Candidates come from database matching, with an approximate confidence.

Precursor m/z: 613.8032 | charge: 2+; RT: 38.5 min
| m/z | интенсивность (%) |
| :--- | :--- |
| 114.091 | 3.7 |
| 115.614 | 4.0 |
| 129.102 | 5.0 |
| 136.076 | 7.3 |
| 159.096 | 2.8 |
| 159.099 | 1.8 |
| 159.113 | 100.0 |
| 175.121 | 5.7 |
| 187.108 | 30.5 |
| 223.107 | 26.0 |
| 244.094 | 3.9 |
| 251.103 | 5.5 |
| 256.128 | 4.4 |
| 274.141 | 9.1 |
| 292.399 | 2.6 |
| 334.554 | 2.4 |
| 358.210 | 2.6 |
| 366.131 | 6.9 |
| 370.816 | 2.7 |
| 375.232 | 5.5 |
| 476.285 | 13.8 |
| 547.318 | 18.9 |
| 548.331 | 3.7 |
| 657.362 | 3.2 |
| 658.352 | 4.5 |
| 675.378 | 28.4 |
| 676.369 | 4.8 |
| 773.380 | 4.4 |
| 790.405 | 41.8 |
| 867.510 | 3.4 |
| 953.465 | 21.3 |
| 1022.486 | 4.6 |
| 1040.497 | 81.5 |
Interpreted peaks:
y1 +R 175.121
y3 +SL 375.232
y4 +T 476.285
y5 +A 547.318
y6 +Q 675.378
y7 +D 790.405
y8 +Y 953.465
y9 +S 1040.497
b2 +SV 187.108
b3 +S 274.141
y3-NH3 358.210
y6-H2O 657.362
y6-NH3 658.352
y7-NH3 773.380
y9-H2O 1022.486
b3-H2O 256.128
a2 159.113
internal SY-CO 223.107
internal DQ 244.094
internal SY 251.103
internal SYD 366.131
immonium Y 136.076
Ranking:
1. SVSYDQATSLR (confident)
PTMs: none
Elemental formula: C51H83N15O20
Calculated monoisotopic mass: 1225.5939 Da
Intensity explained: 92%
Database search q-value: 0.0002
Species: Homo sapiens
Termini: one end was not made by the enzyme
Residues whose order the peaks leave open: S1-V2, S9-L10

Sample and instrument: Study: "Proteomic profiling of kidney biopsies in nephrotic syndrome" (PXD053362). The analysed material came from Homo sapiens. Experimental condition: material: laser-microdissected kidney biopsy tissue (FFPE); clinical group: idiopathic nephrotic syndrome. The digest was prepared with trypsin. Tandem mass spectra were obtained on Orbitrap Exploris 480 by means of HCD fragmentation.